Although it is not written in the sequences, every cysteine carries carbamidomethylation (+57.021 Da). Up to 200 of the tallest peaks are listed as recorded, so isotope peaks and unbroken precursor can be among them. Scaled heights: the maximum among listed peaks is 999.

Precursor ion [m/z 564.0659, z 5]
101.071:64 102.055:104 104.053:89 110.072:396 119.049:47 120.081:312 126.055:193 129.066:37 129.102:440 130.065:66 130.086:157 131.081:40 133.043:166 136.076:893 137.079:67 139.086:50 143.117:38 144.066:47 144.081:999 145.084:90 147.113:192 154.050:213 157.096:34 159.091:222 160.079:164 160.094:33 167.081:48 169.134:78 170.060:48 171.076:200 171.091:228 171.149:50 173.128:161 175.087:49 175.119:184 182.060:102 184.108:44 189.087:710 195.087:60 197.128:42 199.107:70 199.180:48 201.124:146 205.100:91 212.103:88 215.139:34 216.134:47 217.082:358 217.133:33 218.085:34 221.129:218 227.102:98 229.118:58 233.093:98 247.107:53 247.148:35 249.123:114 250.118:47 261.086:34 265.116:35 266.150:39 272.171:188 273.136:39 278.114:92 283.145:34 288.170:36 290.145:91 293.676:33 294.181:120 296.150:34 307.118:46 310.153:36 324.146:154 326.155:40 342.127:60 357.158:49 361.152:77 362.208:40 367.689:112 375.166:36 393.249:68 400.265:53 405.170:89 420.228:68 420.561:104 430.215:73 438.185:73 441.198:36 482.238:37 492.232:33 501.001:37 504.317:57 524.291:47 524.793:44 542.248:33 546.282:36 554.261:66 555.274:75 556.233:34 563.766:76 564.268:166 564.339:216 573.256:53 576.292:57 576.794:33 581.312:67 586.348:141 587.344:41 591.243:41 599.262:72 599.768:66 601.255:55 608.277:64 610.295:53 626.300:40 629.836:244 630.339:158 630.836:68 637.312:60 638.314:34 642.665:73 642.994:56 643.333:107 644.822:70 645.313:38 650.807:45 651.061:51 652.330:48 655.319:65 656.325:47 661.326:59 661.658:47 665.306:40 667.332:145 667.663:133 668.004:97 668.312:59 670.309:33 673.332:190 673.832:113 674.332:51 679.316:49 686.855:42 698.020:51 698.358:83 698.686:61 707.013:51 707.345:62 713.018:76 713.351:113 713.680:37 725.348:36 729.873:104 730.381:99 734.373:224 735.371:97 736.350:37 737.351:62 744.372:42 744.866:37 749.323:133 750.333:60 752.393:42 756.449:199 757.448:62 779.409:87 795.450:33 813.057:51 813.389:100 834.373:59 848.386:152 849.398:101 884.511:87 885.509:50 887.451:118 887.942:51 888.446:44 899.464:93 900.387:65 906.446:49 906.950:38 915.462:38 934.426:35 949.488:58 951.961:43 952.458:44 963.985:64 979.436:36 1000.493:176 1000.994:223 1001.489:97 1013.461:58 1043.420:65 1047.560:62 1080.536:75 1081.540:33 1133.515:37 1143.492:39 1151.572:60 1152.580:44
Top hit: SEYNWHPESEVLGHAMSKPEDVFK
ID confidence: near certain
Modifications: none; Molecular formula: C126H182N32O40S; Calculated mass: 2815.2912 Da; Matched intensity: 40%; Bonds covered: 17 of 23; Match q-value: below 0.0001; Protein: Protein phosphatase 1 regulatory subunit 3A (Ppp1r3a, Q99MR9); Observed mass: 2815.293 Da; Order taken from the database: S1-E2, N4-W5, S9-E10, M16-K18, E20-D21
Peak assignments:
ion	m/z
y1	147.11
y2	294.18
y3	393.25
y3++	197.13
y5	637.31
y6	734.37
y6++	367.69
y9	1080.54
y10	1151.57
y10++	576.29
y11++	644.82
y11+++	430.22
y12++	673.33
y13++	729.87
y14++	779.41
y16++	887.45
y17++	951.96
y18++	1000.49
y18+++	667.33
y19+++	713.02
y21+++	813.06
b2	217.08
b8	1043.42
y1-H2O	129.10
y1-NH3	130.09
a2	189.09
internal-PED	342.13
internal-NWH	438.19
internal-PEDV	441.20
internal-PESEV	542.25
internal-YNWH	601.26
immonium E	102.06
immonium M	104.05
immonium H	110.07
immonium F	120.08
immonium Y	136.08
immonium W	159.09
immonium Y iso1	137.08
immonium W iso1	160.09
b2 iso1	218.09
y10++ iso1	576.79
y5 iso1	638.31
y18+++ iso1	667.66
y12++ iso1	673.83
y12++ iso2	674.33
y19+++ iso1	713.35
y19+++ iso2	713.68
y13++ iso1	730.38
y6 iso1	735.37
y21+++ iso1	813.39
y17++ iso1	952.46
y18++ iso1	1000.99
y18++ iso2	1001.49
y9 iso1	1081.54
y10 iso1	1152.58

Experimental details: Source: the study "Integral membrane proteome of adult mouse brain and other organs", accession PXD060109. The sample was obtained from Mus musculus. Sample details: genotype: wild type; material: skeletal muscle; extract: integral membrane fraction (carbonate-extracted); time: adult. The protease here was trypsin.